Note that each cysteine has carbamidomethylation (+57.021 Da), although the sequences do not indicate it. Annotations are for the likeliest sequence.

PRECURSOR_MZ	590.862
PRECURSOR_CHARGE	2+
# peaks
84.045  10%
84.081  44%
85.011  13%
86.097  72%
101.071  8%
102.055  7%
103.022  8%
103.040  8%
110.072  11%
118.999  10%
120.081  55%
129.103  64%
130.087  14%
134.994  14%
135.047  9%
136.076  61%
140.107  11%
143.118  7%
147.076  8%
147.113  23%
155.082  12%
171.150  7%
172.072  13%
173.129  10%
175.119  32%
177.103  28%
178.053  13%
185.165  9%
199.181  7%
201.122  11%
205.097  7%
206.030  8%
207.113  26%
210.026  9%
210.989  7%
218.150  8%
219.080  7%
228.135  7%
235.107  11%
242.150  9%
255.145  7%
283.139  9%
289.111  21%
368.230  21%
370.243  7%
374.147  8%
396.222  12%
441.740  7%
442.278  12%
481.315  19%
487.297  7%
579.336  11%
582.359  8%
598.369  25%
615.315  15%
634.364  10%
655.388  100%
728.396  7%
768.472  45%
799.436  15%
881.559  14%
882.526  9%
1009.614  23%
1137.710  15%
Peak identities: 175.12 y1, 487.30 y4, 655.39 y6, 768.47 y7, 881.56 y8, 582.36 prec-NH3++, 84.05 immonium Q-NH3, 86.10 immonium L/I, 101.07 immonium Q
Candidate peptides: {"WLLLPAALQR": "high, 98%"}
Molecular formula: C57H93N15O12 | Cleavages seen: 5 of 9 | Species: Chlamydomonas reinhardtii

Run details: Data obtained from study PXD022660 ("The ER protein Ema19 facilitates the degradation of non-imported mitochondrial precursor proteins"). The study's record names Chlamydomonas reinhardtii and Saccharomyces cerevisiae. Conditions of this sample: material: cell lysate; medium: full medium with 2% glucose; extract: GFP-Trap co-immunoprecipitation, on-bead tryptic digest. Enzymatic digestion was performed using trypsin. The spectra were recorded on Q Exactive HF. Multiply charged fragments may be listed at their singly charged m/z, since the data were charge-deconvoluted.